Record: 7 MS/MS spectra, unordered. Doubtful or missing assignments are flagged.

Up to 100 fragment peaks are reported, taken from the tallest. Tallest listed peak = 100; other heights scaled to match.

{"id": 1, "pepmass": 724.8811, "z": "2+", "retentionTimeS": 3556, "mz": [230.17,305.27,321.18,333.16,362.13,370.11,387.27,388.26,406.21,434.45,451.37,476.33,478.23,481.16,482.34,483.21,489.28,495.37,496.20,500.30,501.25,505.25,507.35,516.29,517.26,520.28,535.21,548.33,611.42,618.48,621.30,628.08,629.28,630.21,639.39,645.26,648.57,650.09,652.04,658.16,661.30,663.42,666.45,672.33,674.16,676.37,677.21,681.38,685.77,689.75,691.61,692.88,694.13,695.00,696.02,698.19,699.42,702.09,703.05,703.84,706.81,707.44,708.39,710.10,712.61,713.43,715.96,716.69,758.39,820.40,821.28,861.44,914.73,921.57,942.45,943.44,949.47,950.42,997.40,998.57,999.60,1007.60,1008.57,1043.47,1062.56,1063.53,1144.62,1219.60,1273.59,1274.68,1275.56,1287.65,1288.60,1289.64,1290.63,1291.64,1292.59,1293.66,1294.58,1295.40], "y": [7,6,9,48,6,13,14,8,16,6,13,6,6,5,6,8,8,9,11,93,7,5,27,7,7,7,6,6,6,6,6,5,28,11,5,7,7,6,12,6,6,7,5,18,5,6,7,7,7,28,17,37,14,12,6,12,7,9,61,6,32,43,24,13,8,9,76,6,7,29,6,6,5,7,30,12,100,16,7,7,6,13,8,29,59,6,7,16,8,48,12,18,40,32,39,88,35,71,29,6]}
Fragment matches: [(387.27, "y_3 +PDR"), (500.30, "y_4 +L"), (629.28, "y_5 +E"), (758.39, "y_6 +E"), (942.45, "y_8 +PS"), (1043.47, "y_9 +T"), (406.21, "b_1 +[TMTpro]-T"), (507.35, "b_2 +T"), (820.40, "b_5 +PSE"), (949.47, "b_6 +E"), (1062.56, "b_7 +L"), (1274.68, "b_9 +PD"), (370.11, "y_3-NH3"), (482.34, "y_4-H2O"), (483.21, "y_4-NH3"), (489.28, "b_2-H2O"), (663.42, "a_4"), (715.96, "parent-H2O++"), (501.25, "y_4 M+1"), (630.21, "y_5 M+1"), (821.28, "b_5 M+1"), (943.44, "y_8 M+1"), (950.42, "b_6 M+1"), (1063.53, "b_7 M+1"), (1275.56, "b_9 M+1")]
Suggested sequence: [TMTpro]-TTPSEELPDR
Posterior probability: 0.99
Modified residues: a TMTpro tag on the N-terminus; Elemental formula: C55[13C]7H102N14[15N]2O23; Precursor error: -0.2 ppm; Backbone bonds with an ion: 7 of 9; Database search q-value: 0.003; Protein's organism: Homo sapiens

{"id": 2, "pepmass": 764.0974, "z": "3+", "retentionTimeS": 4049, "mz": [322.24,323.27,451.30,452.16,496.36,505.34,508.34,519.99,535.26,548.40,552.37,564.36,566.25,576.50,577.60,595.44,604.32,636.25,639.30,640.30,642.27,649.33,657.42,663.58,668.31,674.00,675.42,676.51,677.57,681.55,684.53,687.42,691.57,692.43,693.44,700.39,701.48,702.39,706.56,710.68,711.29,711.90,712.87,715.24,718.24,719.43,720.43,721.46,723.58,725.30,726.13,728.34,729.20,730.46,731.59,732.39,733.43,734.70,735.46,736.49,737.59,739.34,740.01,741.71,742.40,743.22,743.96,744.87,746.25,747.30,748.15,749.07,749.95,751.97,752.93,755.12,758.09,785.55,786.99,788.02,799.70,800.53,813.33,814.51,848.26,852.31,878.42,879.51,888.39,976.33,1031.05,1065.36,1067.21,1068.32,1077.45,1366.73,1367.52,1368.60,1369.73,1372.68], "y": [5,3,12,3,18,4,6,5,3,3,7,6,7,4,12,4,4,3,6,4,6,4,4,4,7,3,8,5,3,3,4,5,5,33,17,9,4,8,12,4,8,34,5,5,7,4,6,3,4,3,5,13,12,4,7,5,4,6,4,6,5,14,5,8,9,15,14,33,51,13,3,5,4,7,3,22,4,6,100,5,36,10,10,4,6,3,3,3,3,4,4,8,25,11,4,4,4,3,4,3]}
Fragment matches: [(451.30, "y_1 +K[TMTpro]"), (508.34, "y_2 +G"), (595.44, "y_3 +S"), (692.43, "y_4 +P"), (878.42, "y_6 +GE"), (720.43, "y_11++"), (577.60, "b_5++"), (706.56, "b_7++ +EE"), (799.70, "b_9++ +GE"), (452.16, "y_1 M+1"), (693.44, "y_4 M+1")]
Suggested sequence: [TMTpro]-K[TMTpro]LTSDEEGEPSGK[TMTpro] via the M+1 peak
Posterior probability: 0.99
Modified residues: a TMTpro tag on the N-terminus, a TMTpro tag on K1 and a TMTpro tag on K13; Elemental formula: C80[13C]21H168N18[15N]6O34; Backbone bonds with an ion: 7 of 12; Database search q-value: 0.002; Protein's organism: Homo sapiens

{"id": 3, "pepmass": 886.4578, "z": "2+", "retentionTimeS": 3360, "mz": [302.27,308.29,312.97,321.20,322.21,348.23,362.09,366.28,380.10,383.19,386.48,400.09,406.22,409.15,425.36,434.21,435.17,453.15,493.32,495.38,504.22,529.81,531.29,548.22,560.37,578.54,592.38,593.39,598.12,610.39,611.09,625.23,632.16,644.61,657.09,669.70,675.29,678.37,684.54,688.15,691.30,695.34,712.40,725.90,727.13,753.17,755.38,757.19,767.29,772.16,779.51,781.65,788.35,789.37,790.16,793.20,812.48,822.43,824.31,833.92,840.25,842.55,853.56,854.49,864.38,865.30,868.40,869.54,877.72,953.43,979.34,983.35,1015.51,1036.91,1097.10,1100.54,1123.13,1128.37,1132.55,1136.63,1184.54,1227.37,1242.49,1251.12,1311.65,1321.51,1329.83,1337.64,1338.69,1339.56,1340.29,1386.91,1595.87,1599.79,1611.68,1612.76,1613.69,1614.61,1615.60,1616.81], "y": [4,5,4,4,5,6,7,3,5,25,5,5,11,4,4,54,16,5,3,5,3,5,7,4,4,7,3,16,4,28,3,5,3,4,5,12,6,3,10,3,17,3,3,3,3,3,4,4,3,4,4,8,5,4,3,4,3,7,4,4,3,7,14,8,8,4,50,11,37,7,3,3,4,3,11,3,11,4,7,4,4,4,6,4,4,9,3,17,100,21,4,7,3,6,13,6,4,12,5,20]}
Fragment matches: [(983.35, "y_10"), (1184.54, "y_13 +SGG"), (1338.69, "y_15 +PG"), (669.70, "y_15++"), (434.21, "b_1 +[TMTpro]-E"), (531.29, "b_2 +P"), (675.29, "b_4 +GS"), (1015.51, "b_8"), (1242.49, "b_10 +NL"), (625.23, "y_7-H2O"), (1321.51, "y_15-NH3"), (868.40, "b_7-H2O"), (1311.65, "b_11-H2O"), (406.22, "a_1"), (560.37, "a_3"), (877.72, "parent-H2O++"), (435.17, "b_1 M+1"), (869.54, "b_7-H2O M+1"), (1339.56, "y_15 M+1")]
Suggested sequence: [TMTpro]-EPGSGGPQ[Deamidated]NLSGPGGR
Posterior probability: 0.80
Lower-ranked matches: [TMTpro]-EPGSGGPQN[Deamidated]LSGPGGR [0.05]
Protein's organism: Homo sapiens

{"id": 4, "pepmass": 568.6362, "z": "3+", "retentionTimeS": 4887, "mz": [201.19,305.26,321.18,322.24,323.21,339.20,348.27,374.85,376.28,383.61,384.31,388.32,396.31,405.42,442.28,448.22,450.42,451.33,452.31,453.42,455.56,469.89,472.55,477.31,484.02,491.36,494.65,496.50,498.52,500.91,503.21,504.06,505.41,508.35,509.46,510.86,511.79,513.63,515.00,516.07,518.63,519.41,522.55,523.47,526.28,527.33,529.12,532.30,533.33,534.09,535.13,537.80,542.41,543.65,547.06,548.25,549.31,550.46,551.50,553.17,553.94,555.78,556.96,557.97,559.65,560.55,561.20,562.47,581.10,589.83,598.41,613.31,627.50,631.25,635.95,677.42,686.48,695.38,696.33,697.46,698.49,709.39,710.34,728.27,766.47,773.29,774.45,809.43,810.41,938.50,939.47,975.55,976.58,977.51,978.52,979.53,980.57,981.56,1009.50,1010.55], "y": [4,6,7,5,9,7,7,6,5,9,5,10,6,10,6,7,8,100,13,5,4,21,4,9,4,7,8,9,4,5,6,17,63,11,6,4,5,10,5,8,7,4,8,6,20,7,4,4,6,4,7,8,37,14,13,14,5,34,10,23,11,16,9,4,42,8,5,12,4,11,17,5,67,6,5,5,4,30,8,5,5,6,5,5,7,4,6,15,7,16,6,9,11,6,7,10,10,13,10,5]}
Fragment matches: [(451.33, "y_1 +K[TMTpro]"), (695.38, "y_3 +ED"), (766.47, "y_4 +A"), (589.83, "y_8++"), (526.28, "b_5"), (809.43, "b_8 +PSV"), (405.42, "b_8++"), (938.50, "b_9 +E"), (469.89, "b_9++"), (1009.50, "b_10 +A"), (505.41, "b_10++"), (627.50, "b_12++ +ED"), (677.42, "y_3-H2O"), (976.58, "y_6-H2O"), (508.35, "b_5-H2O"), (496.50, "b_10-H2O++"), (452.31, "y_1 M+1"), (527.33, "b_5 M+1"), (696.33, "y_3 M+1"), (810.41, "b_8 M+1"), (939.47, "b_9 M+1"), (1010.55, "b_10 M+1")]
Suggested sequence: AHFGLPSVEAEDK[TMTpro]
Posterior probability: 0.98
Modified residues: a TMTpro tag on K13; Elemental formula: C70[13C]7H119N17[15N]2O24; Precursor error: +1.0 ppm; Backbone bonds with an ion: 5 of 12; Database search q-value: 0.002; Protein's organism: Homo sapiens

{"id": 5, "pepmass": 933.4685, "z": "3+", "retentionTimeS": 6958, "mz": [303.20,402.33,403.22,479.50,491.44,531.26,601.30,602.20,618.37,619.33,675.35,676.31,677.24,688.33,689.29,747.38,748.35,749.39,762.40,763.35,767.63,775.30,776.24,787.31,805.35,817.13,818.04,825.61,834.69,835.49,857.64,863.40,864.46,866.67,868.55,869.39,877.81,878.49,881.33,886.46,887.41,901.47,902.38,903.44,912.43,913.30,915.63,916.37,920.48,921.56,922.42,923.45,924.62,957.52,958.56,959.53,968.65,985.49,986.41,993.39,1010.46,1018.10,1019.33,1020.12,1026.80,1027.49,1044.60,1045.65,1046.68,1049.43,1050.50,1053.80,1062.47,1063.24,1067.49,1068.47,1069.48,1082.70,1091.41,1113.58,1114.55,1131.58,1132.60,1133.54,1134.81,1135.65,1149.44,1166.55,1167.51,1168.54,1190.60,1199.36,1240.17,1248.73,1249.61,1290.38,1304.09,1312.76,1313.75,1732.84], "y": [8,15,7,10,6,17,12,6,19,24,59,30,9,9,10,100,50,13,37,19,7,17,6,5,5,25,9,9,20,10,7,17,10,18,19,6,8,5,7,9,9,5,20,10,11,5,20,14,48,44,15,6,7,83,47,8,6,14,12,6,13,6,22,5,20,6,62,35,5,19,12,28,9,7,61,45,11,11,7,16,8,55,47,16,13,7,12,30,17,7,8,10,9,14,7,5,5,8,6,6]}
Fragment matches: [(303.20, "y_2 +QR"), (402.33, "y_3 +V"), (531.26, "y_4 +E"), (618.37, "y_5 +S"), (675.35, "y_6 +G"), (762.40, "y_7 +S"), (863.40, "y_8 +T"), (920.48, "y_9 +G"), (1067.49, "y_10 +F"), (1166.55, "y_11 +V"), (834.69, "y_15++"), (877.81, "y_16++ +S"), (1026.80, "y_19++ +PIS"), (491.44, "b_2 +[TMTpro]-GE"), (619.33, "b_3 +Q"), (747.38, "b_4 +Q"), (957.52, "b_6 +PI"), (1044.60, "b_7 +S"), (1131.58, "b_8 +S"), (767.63, "b_11++ +PW[Trp->Kynurenin]D"), (817.13, "b_12++ +V"), (866.67, "b_13++ +V"), (968.65, "b_15++ +FG"), (1019.33, "b_16++ +T"), (1062.47, "b_17++ +S"), (1134.81, "b_19++ +GS"), (1199.36, "b_20++ +E"), (1248.73, "b_21++ +V"), (1312.76, "b_22++ +Q"), (902.38, "y_9-H2O"), (1049.43, "y_10-H2O"), (825.61, "y_15-H2O++"), (912.43, "y_17-H2O++"), (1027.49, "b_7-NH3"), (1113.58, "b_8-H2O"), (857.64, "b_13-H2O++"), (601.30, "b_3-H2O or y_5-NH3"), (676.31, "y_6 M+1"), (748.35, "b_4 M+1"), (763.35, "y_7 M+1"), (864.46, "y_8 M+1"), (958.56, "b_6 M+1"), (1045.65, "b_7 M+1"), (1068.47, "y_10 M+1"), (1132.60, "b_8 M+1"), (1167.51, "y_11 M+1")]
Suggested sequence: [TMTpro]-GEQQPISSPW[Trp->Kynurenin]DVVFGTSGSEVQR
Posterior probability: 0.85
Modified residues: a TMTpro tag on the N-terminus and oxidation to kynurenine on W10; Elemental formula: C115[13C]7H189N31[15N]2O42; Precursor error: -0.2 ppm; Backbone bonds with an ion: 18 of 22; Protein's organism: Homo sapiens

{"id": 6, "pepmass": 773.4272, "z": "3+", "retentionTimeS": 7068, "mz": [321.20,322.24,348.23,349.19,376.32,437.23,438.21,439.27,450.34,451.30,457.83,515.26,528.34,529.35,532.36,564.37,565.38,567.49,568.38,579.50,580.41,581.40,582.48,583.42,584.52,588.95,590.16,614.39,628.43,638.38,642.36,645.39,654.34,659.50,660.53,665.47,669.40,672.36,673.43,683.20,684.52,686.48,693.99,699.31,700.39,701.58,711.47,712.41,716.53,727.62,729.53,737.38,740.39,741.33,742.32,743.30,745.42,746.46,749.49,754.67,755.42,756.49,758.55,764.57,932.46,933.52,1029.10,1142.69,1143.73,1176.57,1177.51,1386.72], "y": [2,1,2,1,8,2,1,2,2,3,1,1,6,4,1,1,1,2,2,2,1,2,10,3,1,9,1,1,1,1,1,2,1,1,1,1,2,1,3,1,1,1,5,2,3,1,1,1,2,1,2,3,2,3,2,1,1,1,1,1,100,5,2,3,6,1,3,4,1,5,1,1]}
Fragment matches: [(1176.57, "y_10"), (588.95, "y_10++"), (1142.69, "b_8"), (737.38, "b_11++ +PFS"), (1029.10, "b_16++"), (1143.73, "b_8 M+1"), (1177.51, "y_10 M+1")]
Suggested sequence: [TMTpro]-QVLASEPIPFSDLQQVSR
Posterior probability: 0.90
Modified residues: a TMTpro tag on the N-terminus; Elemental formula: C97[13C]7H169N25[15N]2O32; Precursor error: -0.2 ppm; Backbone bonds with an ion: 3 of 17; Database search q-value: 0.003; Protein's organism: Homo sapiens

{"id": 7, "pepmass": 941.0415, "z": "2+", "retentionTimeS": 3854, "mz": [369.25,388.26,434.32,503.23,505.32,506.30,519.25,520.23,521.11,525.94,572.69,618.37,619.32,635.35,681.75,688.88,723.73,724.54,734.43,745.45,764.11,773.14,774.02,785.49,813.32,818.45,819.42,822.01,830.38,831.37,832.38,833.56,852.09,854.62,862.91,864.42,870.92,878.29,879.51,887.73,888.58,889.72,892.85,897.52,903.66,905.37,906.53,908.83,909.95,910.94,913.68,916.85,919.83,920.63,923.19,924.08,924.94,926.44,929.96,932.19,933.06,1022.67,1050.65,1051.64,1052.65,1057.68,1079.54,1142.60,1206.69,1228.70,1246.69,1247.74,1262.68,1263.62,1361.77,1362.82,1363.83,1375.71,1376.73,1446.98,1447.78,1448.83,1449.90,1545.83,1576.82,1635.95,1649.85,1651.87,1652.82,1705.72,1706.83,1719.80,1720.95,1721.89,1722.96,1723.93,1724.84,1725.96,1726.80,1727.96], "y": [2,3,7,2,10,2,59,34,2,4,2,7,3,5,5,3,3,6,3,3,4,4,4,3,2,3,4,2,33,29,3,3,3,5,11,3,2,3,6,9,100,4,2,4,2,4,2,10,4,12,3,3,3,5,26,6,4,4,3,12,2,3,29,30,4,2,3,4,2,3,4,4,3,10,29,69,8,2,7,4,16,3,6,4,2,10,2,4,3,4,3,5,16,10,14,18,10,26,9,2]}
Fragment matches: [(519.25, "y_5"), (830.38, "y_8 +PVD"), (1262.68, "y_9 +K[TMTpro]"), (1375.71, "y_10 +L"), (434.32, "b_1 +[TMTpro]-E"), (505.32, "b_2 +A"), (618.37, "b_3 +L"), (1050.65, "b_4 +K[TMTpro]"), (1246.69, "b_6 +PV"), (1361.77, "b_7 +D"), (1448.83, "b_8 +S"), (813.32, "y_8-NH3"), (1228.70, "b_6-H2O"), (1022.67, "a_4"), (506.30, "b_2 M+1"), (619.32, "b_3 M+1")]
Suggested sequence: [TMTpro]-EALK[TMTpro]PVDSGEAR via the M+1 peak
Posterior probability: 0.99
Modified residues: a TMTpro tag on the N-terminus and a TMTpro tag on K4; Elemental formula: C69[13C]14H140N18[15N]4O26; Backbone bonds with an ion: 7 of 11; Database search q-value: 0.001; Protein's organism: Homo sapiens

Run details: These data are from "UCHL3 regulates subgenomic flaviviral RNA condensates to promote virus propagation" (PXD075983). Source species: Homo sapiens. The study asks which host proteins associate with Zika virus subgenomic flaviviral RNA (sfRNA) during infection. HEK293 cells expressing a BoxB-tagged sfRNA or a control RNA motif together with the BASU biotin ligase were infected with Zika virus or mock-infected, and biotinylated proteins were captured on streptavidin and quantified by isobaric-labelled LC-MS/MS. Sample details: strain: HEK293; material: streptavidin pulldown of cell lysate; extract: biotinylated proteins (BASU proximity labelling, streptavidin enrichment); mixed conditions: ZIKV sfRNA-BoxB or control RNA motif, Zika virus or mock infection. Peptides were generated by digestion with trypsin. Which instrument and fragmentation? Q Exactive HF and CID. Fragment m/z values are accurate only to about 0.5.